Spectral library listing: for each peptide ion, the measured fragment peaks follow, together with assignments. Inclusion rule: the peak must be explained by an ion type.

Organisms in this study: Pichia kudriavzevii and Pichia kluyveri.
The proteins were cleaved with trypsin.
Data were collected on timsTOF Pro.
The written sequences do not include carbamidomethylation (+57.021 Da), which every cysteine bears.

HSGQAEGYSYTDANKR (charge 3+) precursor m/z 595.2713
273.121 30 int(SGQ)
334.143 51 b7++
352.689 55 y6++
410.175 141 b4
417.258 80 y3
434.221 68 y7++
450.184 22 b9-H2O++
453.218 38 a5
459.191 73 b9++
468.726 38 y8-H2O++
469.231 40 y8-H2O++ 13C
477.736 198 y8++
481.215 262 b5
488.295 239 y4
531.720 24 b10-H2O++
559.271 46 y9++
582.267 43 a6
585.313 31 y5-H2O
586.292 27 y5-NH3
587.779 148 y10++
589.268 355 p-H2O+++
591.247 25 b11++
603.321 509 y5
610.261 285 b6
639.287 49 a7
649.270 128 b7-H2O
650.257 61 b7-NH3
652.301 29 y11++
667.281 751 b7
686.361 49 y6-H2O
687.349 82 y6-NH3
704.369 999 y6
780.361 80 y14++
802.346 101 a8
812.330 67 b8-H2O
813.321 26 b8-NH3
823.882 132 y15++
830.343 370 b8
849.425 28 y7-H2O
867.432 498 y7
899.367 265 b9-H2O
917.373 294 b9
936.450 70 y8-H2O
954.464 553 y8
1052.440 19 a10
1062.432 28 b10-H2O
1080.434 36 b10
1174.548 61 y10
1303.594 23 y11
Reliability: very high

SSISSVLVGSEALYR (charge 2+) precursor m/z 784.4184
270.145 43 b3-H2O
288.155 20 b3
338.181 53 y2
357.175 30 b4-H2O
375.187 71 b4
387.223 43 int(ISSV)
444.209 102 b5-H2O
451.266 40 y3
462.219 45 b5
522.303 76 y4
533.294 59 a6
543.277 297 b6-H2O
561.289 151 b6
646.377 49 a7
651.346 86 y5
656.361 195 b7-H2O
674.373 221 b7
738.382 247 y6
745.445 22 a8
755.429 132 b8-H2O
773.440 134 b8
775.410 26 p-H2O++
775.914 28 p-NH3++
777.388 32 y7-H2O
795.399 999 y7
812.451 23 b9-H2O
830.460 39 b9
894.467 553 y8
1007.550 518 y9
1106.621 145 y10
1193.652 105 y11
1280.684 92 y12
Reliability: very high

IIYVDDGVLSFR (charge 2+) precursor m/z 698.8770
227.176 17 b2
387.149 17 int(VDDG)
390.240 111 b3
409.214 103 y3
461.316 17 a4
489.304 29 b4
491.251 14 int(IYVD)
522.303 174 y4
576.788 13 y10-H2O++
585.794 216 y10++
604.331 24 b5
621.378 12 y5
642.337 25 y11++
660.387 15 y6-H2O
678.392 314 y6
689.874 16 p-H2O++
776.370 19 b7
793.421 232 y7
875.453 22 b8
890.442 25 y8-H2O
908.448 999 y8
1007.514 554 y9
1152.572 17 y10-H2O
1170.578 909 y10
1283.657 45 y11
Reliability: very high